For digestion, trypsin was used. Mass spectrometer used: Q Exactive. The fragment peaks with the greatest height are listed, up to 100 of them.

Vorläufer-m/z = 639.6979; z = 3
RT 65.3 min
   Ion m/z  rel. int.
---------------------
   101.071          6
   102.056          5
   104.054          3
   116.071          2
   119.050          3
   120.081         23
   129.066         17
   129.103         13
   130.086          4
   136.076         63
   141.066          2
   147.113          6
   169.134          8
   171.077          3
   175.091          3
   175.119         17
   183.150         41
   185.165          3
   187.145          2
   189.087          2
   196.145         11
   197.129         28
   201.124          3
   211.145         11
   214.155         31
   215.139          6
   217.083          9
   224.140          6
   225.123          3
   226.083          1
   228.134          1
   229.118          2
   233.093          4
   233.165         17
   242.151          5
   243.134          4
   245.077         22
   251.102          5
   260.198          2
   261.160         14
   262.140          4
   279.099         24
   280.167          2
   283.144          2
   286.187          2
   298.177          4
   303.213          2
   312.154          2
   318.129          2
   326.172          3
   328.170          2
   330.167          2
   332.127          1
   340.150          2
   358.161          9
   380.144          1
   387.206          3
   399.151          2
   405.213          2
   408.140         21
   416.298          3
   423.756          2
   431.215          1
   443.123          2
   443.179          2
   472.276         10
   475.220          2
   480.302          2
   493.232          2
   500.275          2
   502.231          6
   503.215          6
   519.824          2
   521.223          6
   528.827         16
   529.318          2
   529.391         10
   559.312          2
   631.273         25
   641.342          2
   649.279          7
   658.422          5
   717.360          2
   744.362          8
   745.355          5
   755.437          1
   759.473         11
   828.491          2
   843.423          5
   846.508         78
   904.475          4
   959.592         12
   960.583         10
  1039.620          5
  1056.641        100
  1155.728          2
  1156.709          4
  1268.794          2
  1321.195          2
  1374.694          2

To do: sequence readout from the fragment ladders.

Precursor m/z 639.6979, charge 3+, neutral mass 1916.072 Da.

We read the y series from the C-terminus, starting from water plus a proton (19.018):
y1 175.119: +156.101 = R
y2 303.213: +128.094 = K
y3 416.298: +113.085 = L/I
y4 529.391: +113.093 = L/I
y5 658.422: +129.031 = E
y6 759.473: +101.051 = T
y7 846.508: +87.035 = S
y8 959.592: +113.084 = L/I
y9 1056.641: +97.049 = P
y10 1155.728: +99.087 = V
y11 1268.794: +113.066 = L/I
Difference between MH+ and the last y ion: 648.29 = an open gap

b series, read from the N-terminus, beginning at a proton (1.007):
b2 242.151: +241.144 = a gap that fits L/I + Q (order open)
b3 405.213: +163.062 = Y
b5 649.279: +244.066 = a gap that fits D + E (order open)

From these steps alone: (241.144 Da)Y(244.066 Da)LVPLSTELLKR. Read L as L or I.

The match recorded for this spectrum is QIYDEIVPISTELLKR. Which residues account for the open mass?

QI accounts for the 241.144 gap (calc. 241.143).
DE accounts for the 244.066 gap (calc. 244.070).
Calculated mass 1916.062 Da; observed 1916.072 Da.

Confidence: 0.99
Assigned peaks:
m/z 1056.641: y9
m/z 846.508: y7
m/z 136.076: Imm-Y
m/z 183.150: internal PI-CO
m/z 214.155: a2
m/z 197.129: internal VP
m/z 631.273: b5-H2O
m/z 279.099: internal YD
m/z 245.077: internal DE
m/z 408.140: internal YDE
m/z 175.119: y1
m/z 528.827: y9^2
m/z 959.592: y8
m/z 211.145: internal PI
m/z 759.473: y6
m/z 529.391: y4
m/z 217.083: internal DE-CO
m/z 358.161: internal DEI
m/z 744.362: b6-H2O
m/z 169.134: internal VP-CO
m/z 649.279: b5
m/z 502.231: b4-H2O
m/z 521.223: internal IYDE
m/z 503.215: b4-NH3
m/z 215.139: internal EI-CO
m/z 224.140: b2-H2O
m/z 101.071: a1
m/z 102.056: Imm-E
m/z 251.102: internal YD-CO
m/z 658.422: y5
m/z 1039.620: y9-NH3
m/z 843.423: b7-H2O
m/z 242.151: b2
m/z 243.134: internal EI
m/z 298.177: internal PIS
m/z 201.124: internal IS
m/z 225.123: b2-NH3
m/z 171.077: internal ST-H2O
m/z 387.206: b3-H2O
m/z 416.298: y3
m/z 303.213: y2
m/z 318.129: internal STE
m/z 480.302: y8^2
m/z 1155.728: y10
m/z 189.087: internal ST
m/z 559.312: y14^3
m/z 423.756: y7^2
m/z 828.491: y7-H2O
m/z 519.824: y9-H2O^2
m/z 286.187: y2-NH3
m/z 1268.794: y11
m/z 280.167: internal PIS-H2O
m/z 340.150: internal DEI-H2O
m/z 405.213: b3
m/z 431.215: internal ISTE